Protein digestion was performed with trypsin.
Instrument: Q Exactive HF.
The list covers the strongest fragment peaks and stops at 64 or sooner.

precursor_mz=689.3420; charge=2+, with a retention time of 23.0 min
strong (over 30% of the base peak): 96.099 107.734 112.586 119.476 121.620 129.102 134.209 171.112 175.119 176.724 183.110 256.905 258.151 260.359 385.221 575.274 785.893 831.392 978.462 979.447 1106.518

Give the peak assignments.
831.39 -> y7, 978.46 -> y8, 175.12 -> y1, 171.11 -> b2, 1106.52 -> y9, 575.27 -> y5

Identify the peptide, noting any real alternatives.
VATQFQQAEAER [0.99]

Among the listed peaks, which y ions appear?
y1, y5, y7, y8 and y9.

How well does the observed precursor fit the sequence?
The calculated value is m/z 689.3415, and the resulting error is +0.7 ppm.